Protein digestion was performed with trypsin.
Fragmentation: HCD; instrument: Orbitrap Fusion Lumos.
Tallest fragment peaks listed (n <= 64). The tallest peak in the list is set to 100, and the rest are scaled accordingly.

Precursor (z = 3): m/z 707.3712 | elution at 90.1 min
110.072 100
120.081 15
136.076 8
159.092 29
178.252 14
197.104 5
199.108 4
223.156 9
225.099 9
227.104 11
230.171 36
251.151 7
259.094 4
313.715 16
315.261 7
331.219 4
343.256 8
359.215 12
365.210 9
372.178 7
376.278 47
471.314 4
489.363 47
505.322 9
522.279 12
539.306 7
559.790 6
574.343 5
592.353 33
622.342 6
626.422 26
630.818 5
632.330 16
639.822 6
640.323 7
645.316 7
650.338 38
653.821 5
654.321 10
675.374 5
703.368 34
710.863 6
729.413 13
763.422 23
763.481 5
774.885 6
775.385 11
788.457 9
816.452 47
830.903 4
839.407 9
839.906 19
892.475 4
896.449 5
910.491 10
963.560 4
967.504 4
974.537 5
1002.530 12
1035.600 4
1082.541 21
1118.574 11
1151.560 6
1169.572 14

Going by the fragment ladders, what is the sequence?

Precursor m/z 707.3712 at 3+ works out to 2119.092 Da neutral mass.

The y ladder begins at 19.018 (water plus a proton) and is read from the C-terminus:
y1 376.278: +357.260 = K(+229.16)
y2 505.322: +129.044 = E
y3 592.353: +87.031 = S
y4 729.413: +137.060 = H
y5 892.475: +163.062 = Y
y7 1118.574: +226.099 = tentatively E + P, order unknown
Beyond the last y ion, up to the whole peptide (MH+): 1001.53 = a stretch of undetermined residues

With a proton (1.007) as the starting point, the b ladder from the N-terminus reads:
b1 343.256: +342.249 = L/I with the terminal +229.16
b3 632.330: +289.074 = tentatively C(+57.02) + E, order unknown
b4 703.368: +71.038 = A
b5 816.452: +113.084 = L/I
b6 1002.530: +186.078 = W

So far the sequence reads (tmt)-L[289.074 Da]ALW[226.099 Da]YHSEK(tmt), with masses in place of the unread parts. L is written for L/I.

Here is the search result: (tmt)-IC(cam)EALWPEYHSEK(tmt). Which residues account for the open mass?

C(cam)E weighs 289.073, for the gap of 289.074.
PE weighs 226.095, for the gap of 226.099.
Its calculated mass is 2119.081 Da, and the precursor gives 2119.092.

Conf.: 99%
Fragment matches:
376.278  y1
505.322  y2
592.353  y3
729.413  y4
365.210  y4(2+)
892.475  y5
1118.574  y7
559.790  y7(2+)
343.256  b1
632.330  b3
703.368  b4
816.452  b5
1002.530  b6
574.343  y3-H2O
315.261  a1
675.374  a4
788.457  a5
974.537  a6
197.104  int HS-CO
199.108  int PE-CO
225.099  int HS
227.104  int PE
110.072  H immonium
136.076  Y immonium
159.092  W immonium
230.171  tag ion
Likely co-fragmented peptide: (tmt)-EYQIFGDSHLEEIAAEHHLK(tmt), charge 4, m/z 706.88; its peaks: y2 489.363, b2 522.279, y3 626.422, b3 650.338, b4 763.422, y4 763.481, b5 910.491, y6 963.560, b7 1082.541, b8 1169.572